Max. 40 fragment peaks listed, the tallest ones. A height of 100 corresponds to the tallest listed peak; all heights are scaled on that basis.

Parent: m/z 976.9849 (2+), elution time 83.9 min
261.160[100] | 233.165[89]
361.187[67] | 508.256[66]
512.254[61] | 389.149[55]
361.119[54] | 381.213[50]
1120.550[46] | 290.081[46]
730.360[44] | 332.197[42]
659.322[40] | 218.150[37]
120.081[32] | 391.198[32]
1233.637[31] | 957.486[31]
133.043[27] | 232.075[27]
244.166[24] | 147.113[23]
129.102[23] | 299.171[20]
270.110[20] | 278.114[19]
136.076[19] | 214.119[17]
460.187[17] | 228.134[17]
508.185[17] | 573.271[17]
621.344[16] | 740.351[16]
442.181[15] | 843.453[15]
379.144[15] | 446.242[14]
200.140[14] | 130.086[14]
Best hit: LFAC(+57.02)EVLYNIAFMYAK - 0.99
PTMs: carbamidomethylation on C4
Elemental formula: C93H137N19O23S2
Monoisotopic mass: 1951.9576 Da
Error: -1.2 ppm
Explained intensity: 81%
Protein: Neutrophil cytosol factor 2 (NCF2, P19878)
Organism: Homo sapiens
Annotated peaks:
261.160[100] (b2) | 233.165[89] (a2)
361.187[67] (?) | 508.256[66] (?)
512.254[61] (y4) | 389.149[55] (int C(+57.02)EV)
361.119[54] (int AC(+57.02)E) | 381.213[50] (y3)
1120.550[46] (y9) | 290.081[46] (int C(+57.02)E)
730.360[44] (y6) | 332.197[42] (b3)
659.322[40] (y5) | 218.150[37] (y2)
120.081[32] (immonium F) | 391.198[32] (int LYN)
1233.637[31] (y10) | 957.486[31] (y8)
133.043[27] (immonium C(cam)) | 232.075[27] (int AC(+57.02))
244.166[24] (?) | 147.113[23] (y1)
129.102[23] (y1-H2O) | 299.171[20] (int NIA)
270.110[20] (?) | 278.114[19] (int YN)
136.076[19] (immonium Y) | 214.119[17] (?)
460.187[17] (int AC(+57.02)EV) | 228.134[17] (int NI)
508.185[17] (int FAC(+57.02)E) | 573.271[17] (?)
621.344[16] (?) | 740.351[16] (?)
442.181[15] (int FMY) | 843.453[15] (?)
379.144[15] (int FAC(+57.02)) | 446.242[14] (int NIAF)
200.140[14] (y2-H2O) | 130.086[14] (y1-NH3)

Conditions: Sample: Homo sapiens. Experimental condition: clinical group: histologically normal; time: adult; material: monocytes; extract: basic reversed-phase peptide fractionation; method: basic reversed-phase fractionation, LTQ Orbitrap Elite; fraction: 07. Proteolysis was carried out with trypsin. For these spectra the fragmentation method was HCD.